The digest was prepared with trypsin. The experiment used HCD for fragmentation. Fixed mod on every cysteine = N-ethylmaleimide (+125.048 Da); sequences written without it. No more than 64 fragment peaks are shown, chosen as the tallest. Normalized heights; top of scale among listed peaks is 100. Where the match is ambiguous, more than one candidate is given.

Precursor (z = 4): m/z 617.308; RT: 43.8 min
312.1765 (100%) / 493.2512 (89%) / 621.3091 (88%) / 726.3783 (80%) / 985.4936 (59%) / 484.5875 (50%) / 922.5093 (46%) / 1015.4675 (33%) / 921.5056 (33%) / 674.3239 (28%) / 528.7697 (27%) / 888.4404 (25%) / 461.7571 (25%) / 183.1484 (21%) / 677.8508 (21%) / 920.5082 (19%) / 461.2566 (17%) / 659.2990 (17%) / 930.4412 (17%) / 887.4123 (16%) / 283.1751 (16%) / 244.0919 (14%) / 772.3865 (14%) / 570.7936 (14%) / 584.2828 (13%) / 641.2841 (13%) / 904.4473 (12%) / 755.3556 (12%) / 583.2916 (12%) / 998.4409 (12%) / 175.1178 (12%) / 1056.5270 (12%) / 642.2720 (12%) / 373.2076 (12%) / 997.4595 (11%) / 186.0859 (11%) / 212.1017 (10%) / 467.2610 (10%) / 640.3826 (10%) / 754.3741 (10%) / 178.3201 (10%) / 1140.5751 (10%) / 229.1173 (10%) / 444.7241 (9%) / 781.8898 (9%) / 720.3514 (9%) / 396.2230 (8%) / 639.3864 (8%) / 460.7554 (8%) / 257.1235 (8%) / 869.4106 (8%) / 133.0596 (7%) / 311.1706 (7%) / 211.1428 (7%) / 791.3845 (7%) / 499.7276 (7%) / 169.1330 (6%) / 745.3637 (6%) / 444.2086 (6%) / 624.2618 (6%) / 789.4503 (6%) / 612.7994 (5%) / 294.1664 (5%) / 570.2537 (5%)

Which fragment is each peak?
| m/z | ion |
|---|---|
| 175.12 | y1+ |
| 312.18 | y2+ |
| 583.29 | y5+ |
| 720.35 | y6+ |
| 791.38 | y7+ |
| 888.44 | y8+ |
| 444.72 | y8++ |
| 985.49 | y9+ |
| 493.25 | y9++ |
| 1056.53 | y10+ |
| 528.77 | y10++ |
| 621.31 | y12++ |
| 677.85 | y13++ |
| 726.38 | y14++ |
| 484.59 | y14+++ |
| 659.30 | b7+ |
| 772.39 | b8+ |
| 887.41 | b9+ |
| 1015.47 | b10+ |
| 294.17 | y2-H2O+ |
| 584.28 | y11-NH3++ |
| 781.89 | y15-NH3++ |
| 570.25 | b6-H2O+ |
| 641.28 | b7-H2O+ |
| 642.27 | b7-NH3+ |
| 754.37 | b8-H2O+ |
| 755.36 | b8-NH3+ |
| 997.46 | b10-H2O+ |
| 998.44 | b10-NH3+ |
| 612.80 | p-H2O++++ |
| 183.15 | PL-CO internal |
| 186.09 | GQ internal |
| 211.14 | PL internal |
| 229.12 | LD internal |
| 244.09 | DQ internal |
| 257.12 | GQA internal |
| 396.22 | QPLG internal |
| 467.26 | PLGQA internal |

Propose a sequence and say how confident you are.
#1 LGSDNTALDQPLGQAPPAHGVDHR - 99%

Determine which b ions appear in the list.
b7, b8, b9 and b10.

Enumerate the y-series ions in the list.
y1, y2, y5, y6, y7, y8, y9, y10, y12, y13 and y14.